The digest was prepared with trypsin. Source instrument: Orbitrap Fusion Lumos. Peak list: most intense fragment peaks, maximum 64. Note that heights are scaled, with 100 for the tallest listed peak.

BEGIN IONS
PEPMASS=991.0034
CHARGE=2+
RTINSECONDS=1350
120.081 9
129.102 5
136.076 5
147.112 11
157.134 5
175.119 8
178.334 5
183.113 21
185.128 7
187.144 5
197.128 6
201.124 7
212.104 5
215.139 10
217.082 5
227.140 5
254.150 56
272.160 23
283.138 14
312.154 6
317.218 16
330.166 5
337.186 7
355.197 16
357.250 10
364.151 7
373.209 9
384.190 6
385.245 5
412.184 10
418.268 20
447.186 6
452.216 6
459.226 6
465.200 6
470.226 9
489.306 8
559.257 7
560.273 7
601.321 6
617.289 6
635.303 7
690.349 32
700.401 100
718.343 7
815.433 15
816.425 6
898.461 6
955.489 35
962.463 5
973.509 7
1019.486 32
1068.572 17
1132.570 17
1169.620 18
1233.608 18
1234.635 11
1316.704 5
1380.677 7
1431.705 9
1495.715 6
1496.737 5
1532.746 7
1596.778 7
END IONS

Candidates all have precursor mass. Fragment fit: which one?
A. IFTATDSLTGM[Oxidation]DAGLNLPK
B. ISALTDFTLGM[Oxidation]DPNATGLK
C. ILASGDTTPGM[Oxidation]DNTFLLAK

ISALTDFTLGM[Oxidation]DPNATGLK (B).

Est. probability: 0.99
Peak labels: 700.401 = y7, 254.150 = b3-H2O, 955.489 = y10-CH4SO, 1019.486 = y10, 272.160 = b3, 183.113 = b2-H2O, 418.268 = y4, 1169.620 = y12-CH4SO, 1233.608 = y12, 1132.570 = y11, 1068.572 = y11-CH4SO, 317.218 = y3, 815.433 = y8, 283.138 = int PNA, 147.112 = y1, 357.250 = a4, 215.139 = int LT, 373.209 = int SALT, 120.081 = Imm-F, 489.306 = y5, 364.151 = int TDF, 1380.677 = y13, 201.124 = b2, 1596.778 = y15, 185.128 = int AL, 465.200 = int TDFT, 898.461 = y9-CH4SO, 312.154 = int LTD-H2O, 384.190 = int PNAT, 601.321 = b6, 1495.715 = y14, 197.128 = int LT-H2O, 157.134 = int AL-CO, 962.463 = y9, 129.102 = y1-H2O, 385.245 = b4, 330.166 = int LTD, 212.104 = int PN, 217.082 = int TD, 187.144 = int LT-CO